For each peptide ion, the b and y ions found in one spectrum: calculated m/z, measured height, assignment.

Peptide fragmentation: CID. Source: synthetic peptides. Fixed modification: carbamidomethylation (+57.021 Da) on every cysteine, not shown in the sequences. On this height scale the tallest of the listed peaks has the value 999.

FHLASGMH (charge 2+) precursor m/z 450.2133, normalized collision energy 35
1) 156.08 (99) (y(1))
2) 216.09 (1) (y(4)(2+))
3) 235.13 (2) (b(4)(2+))
4) 251.61 (15) (y(5)(2+))
5) 278.65 (1) (b(5)(2+))
6) 285.13 (779) (b(2))
7) 287.12 (14) (y(2))
8) 307.16 (1) (b(6)(2+))
9) 308.15 (1) (y(6)(2+))
10) 344.14 (30) (y(3))
11) 376.68 (343) (y(7)(2+))
12) 398.22 (310) (b(3))
13) 431.17 (121) (y(4))
14) 469.26 (37) (b(4))
15) 502.21 (373) (y(5))
16) 556.29 (21) (b(5))
17) 613.31 (15) (b(6))
18) 615.29 (999) (y(6))
19) 744.35 (155) (b(7))
20) 752.35 (7) (y(7))

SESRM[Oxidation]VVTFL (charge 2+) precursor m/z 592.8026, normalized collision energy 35
1) 217.08 (18) (b(2))
2) 279.17 (379) (y(2))
3) 304.11 (4) (b(3))
4) 304.13 (4) (b(5)(2+))
5) 353.66 (3) (b(6)(2+))
6) 380.22 (275) (y(3))
7) 403.20 (9) (b(7)(2+))
8) 441.25 (5) (y(7)(2+))
9) 453.72 (148) (b(8)(2+))
10) 460.22 (36) (b(4))
11) 479.29 (111) (y(4))
12) 484.77 (29) (y(8)(2+))
13) 527.26 (999) (b(9)(2+))
14) 549.29 (24) (y(9)(2+))
15) 578.35 (16) (y(5))
16) 607.25 (19) (b(5))
17) 706.32 (160) (b(6))
18) 725.39 (6) (y(6))
19) 805.39 (922) (b(7))
20) 881.49 (3) (y(7))
21) 906.43 (672) (b(8))
22) 968.52 (42) (y(8))
23) 1053.50 (58) (b(9))

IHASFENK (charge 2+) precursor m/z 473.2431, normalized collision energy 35
1) 147.11 (7) (y(1))
2) 205.11 (2) (b(4)(2+))
3) 251.15 (471) (b(2))
4) 261.16 (128) (y(2))
5) 312.65 (1) (y(5)(2+))
6) 322.19 (105) (b(3))
7) 343.17 (3) (b(6)(2+))
8) 348.17 (2) (y(6)(2+))
9) 390.20 (7) (y(3))
10) 400.19 (3) (b(7)(2+))
11) 409.22 (13) (b(4))
12) 416.70 (572) (y(7)(2+))
13) 537.27 (24) (y(4))
14) 556.29 (14) (b(5))
15) 624.30 (157) (y(5))
16) 685.33 (187) (b(6))
17) 695.34 (999) (y(6))
18) 799.37 (31) (b(7))
19) 832.39 (20) (y(7))

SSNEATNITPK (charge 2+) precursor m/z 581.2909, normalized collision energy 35
1) 175.07 (8) (b(2))
2) 244.17 (353) (y(2))
3) 286.67 (1) (y(5)(2+))
4) 289.11 (14) (b(3))
5) 337.20 (2) (y(6)(2+))
6) 345.21 (742) (y(3))
7) 418.16 (153) (b(4))
8) 437.24 (3) (y(8)(2+))
9) 458.30 (52) (y(4))
10) 489.19 (126) (b(5))
11) 494.26 (293) (y(9)(2+))
12) 537.77 (39) (y(10)(2+))
13) 572.34 (999) (y(5))
14) 590.24 (18) (b(6))
15) 673.39 (330) (y(6))
16) 704.28 (25) (b(7))
17) 744.43 (438) (y(7))
18) 817.37 (389) (b(8))
19) 873.47 (118) (y(8))
20) 918.42 (280) (b(9))
21) 987.51 (73) (y(9))
22) 1015.47 (14) (b(10))

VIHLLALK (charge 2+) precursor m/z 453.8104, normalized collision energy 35
1) 147.11 (16) (y(1))
2) 213.16 (51) (b(2))
3) 260.20 (11) (y(2))
4) 279.20 (5) (y(5)(2+))
5) 324.22 (1) (b(6)(2+))
6) 331.23 (24) (y(3))
7) 347.73 (999) (y(6)(2+))
8) 350.22 (107) (b(3))
9) 380.76 (1) (b(7)(2+))
10) 404.28 (109) (y(7)(2+))
11) 444.32 (69) (y(4))
12) 463.30 (19) (b(4))
13) 557.40 (137) (y(5))
14) 576.39 (22) (b(5))
15) 647.42 (32) (b(6))
16) 694.46 (426) (y(6))
17) 760.51 (54) (b(7))
18) 807.55 (10) (y(7))

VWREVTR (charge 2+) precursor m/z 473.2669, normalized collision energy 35
1) 175.12 (775) (y(1))
2) 276.17 (229) (y(2))
3) 286.15 (319) (b(4)(2+))
4) 286.15 (319) (b(2))
5) 330.69 (337) (y(5)(2+))
6) 335.69 (60) (b(5)(2+))
7) 375.24 (757) (y(3))
8) 386.21 (119) (b(6)(2+))
9) 423.73 (392) (y(6)(2+))
10) 442.26 (915) (b(3))
11) 504.28 (999) (y(4))
12) 571.30 (552) (b(4))
13) 660.38 (126) (y(5))
14) 670.37 (536) (b(5))
15) 771.41 (902) (b(6))
16) 846.46 (12) (y(6))

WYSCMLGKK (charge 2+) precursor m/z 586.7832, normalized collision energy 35
1) 223.16 (5) (y(4)(2+))
2) 275.21 (25) (y(2))
3) 332.23 (40) (y(3))
4) 350.15 (97) (b(2))
5) 412.21 (92) (y(7)(2+))
6) 437.18 (51) (b(3))
7) 445.31 (36) (y(4))
8) 493.74 (98) (y(8)(2+))
9) 576.35 (63) (y(5))
10) 597.21 (10) (b(4))
11) 728.25 (25) (b(5))
12) 736.38 (98) (y(6))
13) 823.42 (999) (y(7))
14) 841.34 (130) (b(6))
15) 898.36 (24) (b(7))
16) 986.48 (141) (y(8))
17) 1026.45 (90) (b(8))

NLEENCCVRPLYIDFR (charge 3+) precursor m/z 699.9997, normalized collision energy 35
1) 228.13 (40) (b(2))
2) 322.19 (68) (y(2))
3) 357.18 (39) (b(3))
4) 357.18 (39) (y(5)(2+))
5) 437.21 (21) (y(3))
6) 462.25 (9) (y(7)(2+))
7) 486.22 (36) (b(4))
8) 540.30 (134) (y(8)(2+))
9) 550.30 (21) (y(4))
10) 588.25 (52) (b(9)(2+))
11) 589.84 (31) (y(9)(2+))
12) 600.26 (35) (b(5))
13) 636.78 (43) (b(10)(2+))
14) 669.85 (61) (y(10)(2+))
15) 713.36 (16) (y(5))
16) 749.87 (58) (y(11)(2+))
17) 760.29 (7) (b(6))
18) 806.89 (145) (y(12)(2+))
19) 826.45 (9) (y(6))
20) 871.41 (351) (y(13)(2+))
21) 888.91 (48) (b(14)(2+))
22) 923.50 (50) (y(7))
23) 935.93 (999) (y(14)(2+))
24) 962.44 (1) (b(15)(2+))
25) 992.47 (2) (y(15)(2+))
26) 1019.39 (37) (b(8))
27) 1079.60 (3) (y(8))
28) 1175.49 (8) (b(9))
29) 1272.55 (3) (b(10))

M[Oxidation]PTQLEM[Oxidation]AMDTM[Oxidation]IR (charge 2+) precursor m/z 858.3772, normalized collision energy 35
1) 245.10 (20) (b(2))
2) 288.20 (102) (y(2))
3) 346.14 (30) (b(3))
4) 435.24 (133) (y(3))
5) 474.20 (84) (b(4))
6) 500.72 (29) (y(8)(2+))
7) 536.29 (674) (y(4))
8) 565.24 (35) (y(9)(2+))
9) 587.29 (377) (b(5))
10) 621.78 (142) (y(10)(2+))
11) 651.31 (758) (y(5))
12) 685.81 (103) (y(11)(2+))
13) 716.33 (214) (b(6))
14) 736.33 (510) (y(12)(2+))
15) 782.35 (495) (y(6))
16) 784.86 (263) (y(13)(2+))
17) 934.40 (164) (b(8))
18) 1000.43 (564) (y(8))
19) 1065.44 (422) (b(9))
20) 1129.47 (999) (y(9))
21) 1180.47 (306) (b(10))
22) 1242.55 (485) (y(10))
23) 1281.52 (78) (b(11))
24) 1370.61 (291) (y(11))
25) 1428.55 (86) (b(12))
26) 1471.66 (126) (y(12))
27) 1541.64 (61) (b(13))
28) 1568.71 (88) (y(13))

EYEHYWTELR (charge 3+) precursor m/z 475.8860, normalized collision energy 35
1) 144.61 (1) (y(2)(2+))
2) 175.12 (20) (y(1))
3) 209.13 (29) (y(3)(2+))
4) 259.65 (196) (y(4)(2+))
5) 288.20 (200) (y(2))
6) 293.11 (8) (b(2))
7) 352.69 (60) (y(5)(2+))
8) 361.64 (9) (b(5)(2+))
9) 417.25 (445) (y(3))
10) 434.22 (42) (y(6)(2+))
11) 454.68 (10) (b(6)(2+))
12) 502.75 (231) (y(7)(2+))
13) 505.21 (6) (b(7)(2+))
14) 518.29 (999) (y(4))
15) 559.21 (21) (b(4))
16) 567.27 (159) (y(8)(2+))
17) 569.73 (18) (b(8)(2+))
18) 626.27 (5) (b(9)(2+))
19) 648.80 (36) (y(9)(2+))
20) 704.37 (124) (y(5))
21) 722.28 (4) (b(5))
22) 867.44 (2) (y(6))
23) 908.36 (1) (b(6))

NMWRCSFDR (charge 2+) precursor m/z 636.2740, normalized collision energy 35
1) 246.09 (28) (b(2))
2) 290.15 (22) (y(2))
3) 374.65 (3) (b(5)(2+))
4) 418.17 (6) (b(6)(2+))
5) 420.69 (30) (y(6)(2+))
6) 432.17 (66) (b(3))
7) 437.21 (36) (y(3))
8) 491.70 (5) (b(7)(2+))
9) 513.73 (70) (y(7)(2+))
10) 524.25 (101) (y(4))
11) 549.22 (23) (b(8)(2+))
12) 579.25 (66) (y(8)(2+))
13) 588.27 (105) (b(4))
14) 684.28 (219) (y(5))
15) 748.30 (34) (b(5))
16) 835.33 (32) (b(6))
17) 840.38 (5) (y(6))
18) 982.40 (66) (b(7))
19) 1026.46 (12) (y(7))
20) 1097.43 (999) (b(8))

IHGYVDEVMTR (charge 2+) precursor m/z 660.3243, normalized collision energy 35
1) 251.15 (249) (b(2))
2) 276.17 (12) (y(2))
3) 308.17 (48) (b(3))
4) 343.17 (9) (b(6)(2+))
5) 407.21 (29) (y(3))
6) 425.21 (6) (y(7)(2+))
7) 457.22 (27) (b(8)(2+))
8) 471.24 (65) (b(4))
9) 506.28 (58) (y(4))
10) 506.74 (58) (y(8)(2+))
11) 522.74 (7) (b(9)(2+))
12) 535.25 (7) (y(9)(2+))
13) 570.30 (80) (b(5))
14) 603.78 (639) (y(10)(2+))
15) 635.32 (123) (y(5))
16) 685.33 (44) (b(6))
17) 750.35 (130) (y(6))
18) 814.37 (35) (b(7))
19) 849.41 (158) (y(7))
20) 913.44 (24) (b(8))
21) 1012.48 (93) (y(8))
22) 1044.48 (16) (b(9))
23) 1069.50 (999) (y(9))
24) 1145.53 (8) (b(10))
25) 1206.56 (1) (y(10))

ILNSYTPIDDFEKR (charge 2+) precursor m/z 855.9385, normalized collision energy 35
1) 303.21 (56) (y(2))
2) 341.22 (21) (b(3))
3) 428.25 (28) (b(4))
4) 432.26 (16) (y(3))
5) 510.26 (50) (y(8)(2+))
6) 560.79 (36) (y(9)(2+))
7) 579.32 (124) (y(4))
8) 591.31 (24) (b(5))
9) 642.32 (20) (y(10)(2+))
10) 685.83 (57) (y(11)(2+))
11) 692.36 (90) (b(6))
12) 694.35 (242) (y(5))
13) 742.85 (297) (y(12)(2+))
14) 768.88 (6) (b(13)(2+))
15) 789.41 (11) (b(7))
16) 799.40 (116) (y(13)(2+))
17) 809.38 (87) (y(6))
18) 902.50 (12) (b(8))
19) 922.46 (16) (y(7))
20) 1017.53 (76) (b(9))
21) 1019.52 (999) (y(8))
22) 1120.56 (567) (y(9))
23) 1132.55 (30) (b(10))
24) 1279.62 (8) (b(11))
25) 1283.63 (158) (y(10))
26) 1370.66 (54) (y(11))
27) 1408.66 (24) (b(12))
28) 1484.70 (39) (y(12))
29) 1536.76 (12) (b(13))

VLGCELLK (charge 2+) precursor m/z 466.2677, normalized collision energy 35
1) 147.11 (11) (y(1))
2) 213.16 (211) (b(2))
3) 260.20 (12) (y(2))
4) 270.18 (5) (b(3))
5) 331.68 (1) (y(5)(2+))
6) 360.19 (4) (y(6)(2+))
7) 373.28 (4) (y(3))
8) 416.73 (43) (y(7)(2+))
9) 430.21 (3) (b(4))
10) 502.32 (6) (y(4))
11) 559.25 (3) (b(5))
12) 662.35 (17) (y(5))
13) 672.34 (12) (b(6))
14) 719.38 (999) (y(6))
15) 785.42 (45) (b(7))
16) 832.46 (71) (y(7))